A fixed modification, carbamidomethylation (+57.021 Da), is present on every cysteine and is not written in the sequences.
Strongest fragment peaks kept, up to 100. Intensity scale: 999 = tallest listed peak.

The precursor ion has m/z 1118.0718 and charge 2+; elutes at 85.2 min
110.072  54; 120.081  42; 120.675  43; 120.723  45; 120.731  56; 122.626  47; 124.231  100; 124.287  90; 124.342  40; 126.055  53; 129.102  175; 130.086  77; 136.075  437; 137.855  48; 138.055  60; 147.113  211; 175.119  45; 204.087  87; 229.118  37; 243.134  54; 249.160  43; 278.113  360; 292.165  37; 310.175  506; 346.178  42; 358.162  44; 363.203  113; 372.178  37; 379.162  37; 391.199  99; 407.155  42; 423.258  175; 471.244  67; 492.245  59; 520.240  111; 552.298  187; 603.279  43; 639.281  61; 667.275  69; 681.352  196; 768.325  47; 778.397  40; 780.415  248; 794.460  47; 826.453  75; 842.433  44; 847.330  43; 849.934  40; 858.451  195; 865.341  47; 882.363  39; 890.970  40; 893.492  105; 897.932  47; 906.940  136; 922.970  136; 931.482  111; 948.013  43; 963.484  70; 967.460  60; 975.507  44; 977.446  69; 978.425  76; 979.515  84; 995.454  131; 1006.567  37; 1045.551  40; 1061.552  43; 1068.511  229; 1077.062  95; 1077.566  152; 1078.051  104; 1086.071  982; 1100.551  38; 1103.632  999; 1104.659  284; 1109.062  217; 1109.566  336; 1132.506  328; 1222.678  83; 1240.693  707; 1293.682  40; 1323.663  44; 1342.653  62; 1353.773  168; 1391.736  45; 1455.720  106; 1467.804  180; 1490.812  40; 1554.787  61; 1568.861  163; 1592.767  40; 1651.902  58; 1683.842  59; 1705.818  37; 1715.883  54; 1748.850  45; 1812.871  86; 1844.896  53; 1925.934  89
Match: GGYLEM(+15.99)TNIHPLIVEELYK
Estimated confidence: 99%
Mods: oxidation on M6
Error: -0.1 ppm
Cleavages seen: 16 of 18
Taxon: Marchantia polymorpha
Neutral mass: 2234.129 Da
Order not shown by the fragments: G1-Y3
Fragment assignments: 110.072: Imm-H | 129.102: y1-H2O | 130.086: y1-NH3 | 136.075: Imm-Y | 147.113: y1 | 229.118: internal-VE | 243.134: internal-LE | 278.113: b3 | 292.165: y2-H2O | 310.175: y2 | 358.162: internal-VEE | 363.203: a4 | 372.178: internal-EEL | 391.199: b4 | 423.258: y3 | 471.244: internal-IVEE | 492.245: a5 | 520.240: b5 | 552.298: y4 | 603.279: b6-CH4SO | 639.281: a6 | 667.275: b6 | 681.352: y5 | 768.325: b7 | 780.415: y6 | 826.453: y14-CH4SO^2 | 842.433: b15^2 | 849.934: y14-NH3^2 | 858.451: y14^2 | 865.341: b8-NH3 | 882.363: b8 | 890.970: y15-CH4SO^2 | 893.492: y7 | 897.932: b16-H2O^2 | 906.940: b16^2 | 922.970: y15^2 | 963.484: b17^2 | 977.446: b9-H2O | 978.425: b9-NH3 | 979.515: y16^2 | 995.454: b9 | 1006.567: y8 | 1068.511: b10-CH4SO | 1086.071: precursor-CH4SO^2 | 1103.632: y9 | 1109.062: precursor-H2O^2 | 1109.566: precursor-NH3^2 | 1132.506: b10 | 1222.678: y10-H2O | 1240.693: y10 | 1342.653: b12 | 1353.773: y11 | 1391.736: b13-CH4SO | 1455.720: b13 | 1467.804: y12 | 1554.787: b14 | 1568.861: y13 | 1651.902: y14-CH4SO | 1683.842: b15 | 1715.883: y14 | 1812.871: b16 | 1925.934: b17

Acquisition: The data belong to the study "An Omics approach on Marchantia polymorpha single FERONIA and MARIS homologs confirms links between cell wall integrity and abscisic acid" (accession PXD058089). The sample is from Marchantia polymorpha. Sample conditions: run type: fraction series; material: thallus with rhizoids; pooled conditions: Tak-1, Tak-2, Mpfer-1, Mpmri-1; extract: strong cation exchange fractionation; fraction: SCX fraction 8. Digestion enzyme: trypsin. The mass spectrometer used was Q Exactive Plus, with HCD as the fragmentation method.